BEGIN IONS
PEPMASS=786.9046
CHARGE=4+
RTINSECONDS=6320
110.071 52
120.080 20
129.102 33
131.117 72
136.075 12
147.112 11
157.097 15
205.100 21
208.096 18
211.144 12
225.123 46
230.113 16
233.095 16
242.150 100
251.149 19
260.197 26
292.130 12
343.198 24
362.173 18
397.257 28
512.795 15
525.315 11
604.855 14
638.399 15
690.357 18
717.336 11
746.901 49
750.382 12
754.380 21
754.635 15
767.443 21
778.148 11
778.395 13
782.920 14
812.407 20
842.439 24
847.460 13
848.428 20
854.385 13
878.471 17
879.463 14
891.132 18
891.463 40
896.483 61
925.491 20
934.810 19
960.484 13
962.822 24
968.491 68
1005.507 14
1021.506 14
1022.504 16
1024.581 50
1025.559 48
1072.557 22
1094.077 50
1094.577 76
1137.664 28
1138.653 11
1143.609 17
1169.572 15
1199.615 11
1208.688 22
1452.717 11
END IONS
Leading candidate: LQTMEQQVHLQDELNEALKEEIQHLK
Confidence in the match: 99%
Mods: none
Molecular formula: C135H222N38O46S
Calculated monoisotopic mass: 3143.5921 Da
Bonds covered: 16 of 25
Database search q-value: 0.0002
Measured neutral mass: 3143.589 Da
Order not shown by the fragments: L1-Q2, E5-Q7, H9-D12, E13-E16
Fragment matches: {"imm. H": 110.071, "y1-H2O": 129.102, "y1": 147.112, "int. TM-CO": 205.100, "b2-NH3": 225.123, "int. QT": 230.113, "int. TM": 233.095, "b2": 242.150, "int. HL": 251.149, "y2": 260.197, "b3": 343.198, "y3": 397.257, "y8++": 512.795, "y4": 525.315, "y10++": 604.855, "y5": 638.399, "b19+++": 750.382, "y6": 767.443, "y14++": 847.460, "y7-H2O": 878.471, "y7-NH3": 879.463, "y22+++": 891.132, "y22+++ 13C": 891.463, "y7": 896.483, "y23+++": 934.810, "y16-NH3++": 960.484, "y24+++": 968.491, "y8": 1024.581, "y18++": 1094.077, "y18++ 13C": 1094.577, "y9": 1137.664, "y19++": 1143.609}

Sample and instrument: The sample under study is from Arabidopsis thaliana. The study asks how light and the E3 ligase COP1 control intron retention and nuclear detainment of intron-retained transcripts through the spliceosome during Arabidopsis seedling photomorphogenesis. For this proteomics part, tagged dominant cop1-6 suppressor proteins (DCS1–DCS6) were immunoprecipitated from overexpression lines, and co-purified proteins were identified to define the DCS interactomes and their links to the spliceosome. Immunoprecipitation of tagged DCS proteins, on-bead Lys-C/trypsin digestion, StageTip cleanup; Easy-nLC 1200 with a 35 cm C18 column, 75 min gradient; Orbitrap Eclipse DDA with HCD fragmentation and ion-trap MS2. Recorded for this sample: genotype: DCS3 overexpression (HA tag); treatment: immunoprecipitation bait DCS3 (HA tag). The protease here was trypsin. Precursor fragmentation: HCD.